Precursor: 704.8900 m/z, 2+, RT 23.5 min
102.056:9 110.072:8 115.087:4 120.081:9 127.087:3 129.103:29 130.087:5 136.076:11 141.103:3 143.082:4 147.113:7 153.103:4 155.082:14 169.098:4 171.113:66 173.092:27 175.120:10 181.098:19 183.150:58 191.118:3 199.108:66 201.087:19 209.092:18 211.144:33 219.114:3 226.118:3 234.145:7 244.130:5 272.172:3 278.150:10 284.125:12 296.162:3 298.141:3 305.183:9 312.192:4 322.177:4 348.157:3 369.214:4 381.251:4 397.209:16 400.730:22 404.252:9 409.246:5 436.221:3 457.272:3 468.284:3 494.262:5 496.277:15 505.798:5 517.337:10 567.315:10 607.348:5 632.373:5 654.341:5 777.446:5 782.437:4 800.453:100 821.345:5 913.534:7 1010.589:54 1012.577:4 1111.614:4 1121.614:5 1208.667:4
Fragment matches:
mz,ion
102.056,Imm-E
129.103,y1-H2O
130.087,y1-NH3
147.113,y1
173.092,a2
201.087,b2
234.145,y2
278.150,internal PTP-H2O
284.125,internal PAD
296.162,internal PTP
298.141,b3
305.183,y3
312.192,internal TPL
397.209,internal LPAD
400.730,y8^2
404.252,y4
409.246,internal PTPL
457.272,y9^2
494.262,internal PLPAD
496.277,internal PADLV
505.798,y10^2
517.337,y5
567.315,internal PADLVA
607.348,internal PLPADL
782.437,y8-H2O
800.453,y8
913.534,y9
1010.589,y10
Sequence: AEPTPLPADLVASK [confident]
Molecular formula: C63H105N15O21; Theoretical neutral mass: 1407.7609 Da; Precursor mass error: +3.2 ppm; Matched intensity: 50%; Cleavages seen: 10 of 13; Residues whose order the peaks leave open: A1-E2, P7-D9

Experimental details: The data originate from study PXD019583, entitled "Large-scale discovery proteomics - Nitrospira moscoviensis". Organism: Nitrospira moscoviensis. The sample: strain: M-1; genome: NZ_CP011801.1; material: cells; medium: NOB mineral salts medium with nitrite; setting: membrane bioreactor, steady state; extract: membrane protein fraction (DDM solubilised). Digested with trypsin. The mass spectrometer used for acquisition was Q Exactive.